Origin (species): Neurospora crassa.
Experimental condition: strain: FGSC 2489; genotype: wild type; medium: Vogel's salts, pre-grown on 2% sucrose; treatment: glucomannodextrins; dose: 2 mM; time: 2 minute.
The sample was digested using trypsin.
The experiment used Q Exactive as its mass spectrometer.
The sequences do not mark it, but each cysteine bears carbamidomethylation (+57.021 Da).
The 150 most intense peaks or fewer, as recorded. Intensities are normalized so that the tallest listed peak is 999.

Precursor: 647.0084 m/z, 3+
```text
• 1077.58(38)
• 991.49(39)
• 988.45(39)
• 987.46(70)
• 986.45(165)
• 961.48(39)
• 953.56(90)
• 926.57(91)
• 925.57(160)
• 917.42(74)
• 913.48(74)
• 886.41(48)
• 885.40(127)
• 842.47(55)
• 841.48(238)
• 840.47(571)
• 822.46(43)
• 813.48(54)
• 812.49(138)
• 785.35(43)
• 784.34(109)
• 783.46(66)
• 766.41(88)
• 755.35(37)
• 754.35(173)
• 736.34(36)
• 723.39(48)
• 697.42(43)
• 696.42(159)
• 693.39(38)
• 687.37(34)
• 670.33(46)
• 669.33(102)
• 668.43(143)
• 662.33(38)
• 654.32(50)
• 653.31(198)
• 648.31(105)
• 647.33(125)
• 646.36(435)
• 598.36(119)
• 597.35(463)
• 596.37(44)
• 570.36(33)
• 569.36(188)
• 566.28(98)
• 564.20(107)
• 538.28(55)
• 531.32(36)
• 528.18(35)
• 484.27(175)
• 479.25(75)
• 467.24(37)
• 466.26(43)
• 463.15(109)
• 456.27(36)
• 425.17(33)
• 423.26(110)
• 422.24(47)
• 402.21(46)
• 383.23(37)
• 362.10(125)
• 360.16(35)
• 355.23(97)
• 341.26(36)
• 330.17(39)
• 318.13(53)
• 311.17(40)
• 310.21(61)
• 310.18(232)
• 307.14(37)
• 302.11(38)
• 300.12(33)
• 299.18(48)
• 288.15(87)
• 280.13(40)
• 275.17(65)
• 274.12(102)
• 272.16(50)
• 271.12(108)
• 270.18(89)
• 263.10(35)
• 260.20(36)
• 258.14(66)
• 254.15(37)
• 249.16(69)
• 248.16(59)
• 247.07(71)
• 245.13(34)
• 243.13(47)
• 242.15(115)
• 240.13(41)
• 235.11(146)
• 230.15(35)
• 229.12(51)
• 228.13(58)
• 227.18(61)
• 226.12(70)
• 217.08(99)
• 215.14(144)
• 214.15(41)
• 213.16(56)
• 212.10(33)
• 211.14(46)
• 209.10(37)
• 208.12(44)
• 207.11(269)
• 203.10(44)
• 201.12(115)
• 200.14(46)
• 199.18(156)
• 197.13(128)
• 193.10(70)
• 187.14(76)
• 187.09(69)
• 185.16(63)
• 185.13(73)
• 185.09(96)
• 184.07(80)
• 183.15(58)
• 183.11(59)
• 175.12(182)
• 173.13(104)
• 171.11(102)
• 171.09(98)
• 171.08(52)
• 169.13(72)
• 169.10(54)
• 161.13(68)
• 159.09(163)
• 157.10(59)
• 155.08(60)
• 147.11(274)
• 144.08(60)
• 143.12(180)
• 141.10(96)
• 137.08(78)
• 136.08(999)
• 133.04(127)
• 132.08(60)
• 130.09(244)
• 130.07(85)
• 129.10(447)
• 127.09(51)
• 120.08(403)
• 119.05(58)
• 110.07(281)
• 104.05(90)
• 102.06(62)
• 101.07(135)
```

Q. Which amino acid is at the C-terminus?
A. Lysine [K].

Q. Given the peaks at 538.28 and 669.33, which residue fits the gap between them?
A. The gap equals 131.05 and corresponds to methionine (M), which has a residue mass of 131.04.

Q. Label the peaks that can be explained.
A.
y1	147.11
y2	310.18
y3	423.26
y4	538.28
y5	669.33
y6	784.34
y7	885.40
y8	986.45
b2	288.15
b4	484.27
b5	597.35
b5++	299.18
b6	696.42
b7	783.46
b8	840.47
b9	953.56
y1-H2O	129.10
y1-NH3	130.09
b2-NH3	271.12
b4-H2O	466.26
b4-NH3	467.24
b7-H2O++	383.23
b8-H2O	822.46
a4	456.27
a5	569.36
a6	668.43
a8	812.49
a9	925.57
SGI-H2O internal	240.13
GIT-H2O internal	254.15
SGI internal	258.14
GIT internal	272.16
TTD-H2O internal	300.12
PVI internal	310.21
TTD internal	318.13
MDI internal	360.16
DMD internal	362.10
TDMD internal	463.15
immonium M	104.05
immonium Y	136.08
immonium Y iso1	137.08
a5 iso1	570.36
b5 iso1	598.36
y5 iso1	670.33
y6 iso1	785.35
b8 iso1	841.48
y7 iso1	886.41
a9 iso1	926.57
y8 iso1	987.46

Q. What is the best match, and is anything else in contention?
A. MRPVIVSGITTDMDIYK, probability 99%

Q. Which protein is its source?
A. Salicylaldehyde dehydrogenase (NCU02056, Q7SDE2), residues 361 to 377.

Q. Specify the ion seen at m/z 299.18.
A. Peak m/z 299.18 -> b5++: the first 5 residues (MRPVI), charge 2+.

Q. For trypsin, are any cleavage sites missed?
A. No, none.

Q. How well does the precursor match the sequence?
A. That is an error of +4.1 ppm, since the calculated m/z is 647.0058.